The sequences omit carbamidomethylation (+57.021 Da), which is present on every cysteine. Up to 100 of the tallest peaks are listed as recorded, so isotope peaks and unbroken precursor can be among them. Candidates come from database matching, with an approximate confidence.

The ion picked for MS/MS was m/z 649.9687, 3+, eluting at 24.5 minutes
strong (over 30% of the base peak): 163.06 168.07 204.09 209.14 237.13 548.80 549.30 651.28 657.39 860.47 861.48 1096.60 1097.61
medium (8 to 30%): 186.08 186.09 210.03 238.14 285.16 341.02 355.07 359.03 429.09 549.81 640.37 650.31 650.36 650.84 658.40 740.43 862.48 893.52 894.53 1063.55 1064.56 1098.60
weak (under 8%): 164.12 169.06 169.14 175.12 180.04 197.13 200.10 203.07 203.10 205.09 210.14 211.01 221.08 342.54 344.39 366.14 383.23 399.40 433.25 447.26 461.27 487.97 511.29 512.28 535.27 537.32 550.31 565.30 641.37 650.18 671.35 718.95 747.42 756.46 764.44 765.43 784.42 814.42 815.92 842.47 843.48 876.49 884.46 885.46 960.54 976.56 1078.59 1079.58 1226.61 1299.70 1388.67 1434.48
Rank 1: HVPVSLN[Glycan:HexNAc2Hex4]K - 0.90
PTMs: an N-glycan of composition HexNAc2Hex4 on N7
Chemical formula: C80H134N14O41
Mass error: +0.6 ppm
Cleavages seen: 4 of 7
From protein: Peptidase M20 dimerisation domain-containing protein (CHLRE_06g271700v5, A0A2K3DNF2)
Protein positions: 489-496
Precursor neutral mass: 1946.884 Da
Matched peaks: 461.27 [y4], 657.39 [y6], 756.46 [y7], 237.13 [b2], 433.25 [b4], 747.42 [b7], 640.37 [y6-NH3], 209.14 [a2], 168.07 [ox HexNAc-2H2O], 186.08 [ox HexNAc-H2O], 204.09 [ox HexNAc], 366.14 [ox HexHexNAc], 447.26 [Y0^2], 548.80 [Y1^2], 893.52 [Y0], 1096.60 [Y1], 1299.70 [Y2], 169.14 [internal VP-CO], 197.13 [internal VP], 383.23 [internal VPVS], 511.29 [internal PVSLN], 205.09 [ox HexNAc 13C], 210.14 [a2 13C], 238.14 [b2 13C], 549.30 [Y1^2 13C], 549.81 [Y1^2 13C2], 550.31 [Y1^2 13C3], 641.37 [y6-NH3 13C], 658.40 [y6 13C], 894.53 [Y0 13C], 1097.61 [Y1 13C], 1098.60 [Y1 13C2]

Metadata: Material from Chlamydomonas reinhardtii was analysed. Digestion: trypsin. Which instrument? Orbitrap Exploris 480.